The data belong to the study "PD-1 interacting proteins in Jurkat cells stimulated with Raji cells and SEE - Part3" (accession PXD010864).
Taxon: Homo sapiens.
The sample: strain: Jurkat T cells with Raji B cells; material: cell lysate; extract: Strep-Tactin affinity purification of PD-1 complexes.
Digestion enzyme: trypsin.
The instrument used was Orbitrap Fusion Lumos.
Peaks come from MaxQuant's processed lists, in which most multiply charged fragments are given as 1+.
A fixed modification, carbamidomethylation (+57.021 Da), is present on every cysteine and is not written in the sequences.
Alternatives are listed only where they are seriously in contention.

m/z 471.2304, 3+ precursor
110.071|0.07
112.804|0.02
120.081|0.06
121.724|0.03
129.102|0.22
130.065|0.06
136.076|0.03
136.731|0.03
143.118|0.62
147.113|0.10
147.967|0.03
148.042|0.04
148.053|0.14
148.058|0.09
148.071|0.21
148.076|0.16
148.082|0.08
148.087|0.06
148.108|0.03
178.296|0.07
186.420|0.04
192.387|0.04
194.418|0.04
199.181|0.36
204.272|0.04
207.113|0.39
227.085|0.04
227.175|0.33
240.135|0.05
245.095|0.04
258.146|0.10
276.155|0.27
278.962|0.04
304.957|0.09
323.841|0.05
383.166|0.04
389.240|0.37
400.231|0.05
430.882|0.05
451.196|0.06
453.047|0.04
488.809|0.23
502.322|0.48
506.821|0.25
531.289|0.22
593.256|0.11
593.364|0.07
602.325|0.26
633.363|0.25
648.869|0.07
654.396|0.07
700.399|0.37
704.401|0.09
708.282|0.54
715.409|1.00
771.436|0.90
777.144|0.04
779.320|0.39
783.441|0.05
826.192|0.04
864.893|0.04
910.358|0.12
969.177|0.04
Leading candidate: KSFN[+0.9840]DDAMLIEK (95%)
Mods: deamidation on N4
Chemical formula: C61H98N14O22S
Precursor error: -0.5 ppm
Explained intensity: 30%
Source protein: Methylcrotonoyl-CoA carboxylase subunit alpha, mitochondrial (MCCC1, Q96RQ3)
Residues: 237-248
Species: Homo sapiens
Neutral mass: 1410.669 Da
Order taken from the database: K1-D5
Interpreted peaks: b6 708.28; y4 502.32; b7 779.32; y3 389.24; y2 276.16; y5 633.36; y1-H2O 129.10; b8 910.36; b5 593.26; y1 147.11; y2-H2O 258.15; y6 704.40; F immonium 120.08